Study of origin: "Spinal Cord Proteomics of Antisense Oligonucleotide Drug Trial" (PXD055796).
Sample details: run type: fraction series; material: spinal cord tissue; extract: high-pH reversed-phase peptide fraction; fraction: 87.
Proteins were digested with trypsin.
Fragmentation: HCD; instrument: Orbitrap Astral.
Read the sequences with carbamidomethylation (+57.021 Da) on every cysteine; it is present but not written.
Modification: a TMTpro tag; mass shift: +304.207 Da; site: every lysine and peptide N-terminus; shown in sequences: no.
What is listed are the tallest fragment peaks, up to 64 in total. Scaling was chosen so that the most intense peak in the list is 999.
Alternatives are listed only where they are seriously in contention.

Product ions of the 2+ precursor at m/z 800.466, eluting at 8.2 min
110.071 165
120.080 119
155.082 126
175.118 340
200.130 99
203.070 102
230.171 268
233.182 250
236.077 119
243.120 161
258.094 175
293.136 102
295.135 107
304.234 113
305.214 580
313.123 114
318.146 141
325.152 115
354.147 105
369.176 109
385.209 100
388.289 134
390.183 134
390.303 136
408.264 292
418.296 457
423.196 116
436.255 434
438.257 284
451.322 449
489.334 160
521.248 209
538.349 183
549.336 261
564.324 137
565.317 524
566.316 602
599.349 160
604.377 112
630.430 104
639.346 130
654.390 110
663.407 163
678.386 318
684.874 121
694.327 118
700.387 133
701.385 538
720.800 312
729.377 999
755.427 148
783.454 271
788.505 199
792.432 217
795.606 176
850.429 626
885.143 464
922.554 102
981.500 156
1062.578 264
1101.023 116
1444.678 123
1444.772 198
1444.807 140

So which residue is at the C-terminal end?
Lysine (K).

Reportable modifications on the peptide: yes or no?
Nope.

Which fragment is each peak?
y1 at 451.322 | y2 at 538.349 | y6 at 922.554 | b1 at 436.255 | b2 at 549.336 | b3 at 678.386 | b5 at 850.429 | b7 at 1062.578 | a1 at 408.264 | int. GDLV at 385.209 | tag ion at 305.214

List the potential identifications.
MLEGDLVSK [99%]

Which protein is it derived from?
Tudor domain-containing protein 7 (TDRD7, Q8NHU6), residues 1 to 9.

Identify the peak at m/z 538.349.
m/z 538.349 corresponds to y2, i.e. the last 2 residues (SK), charge 1+.

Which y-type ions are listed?
y1, y2 and y6.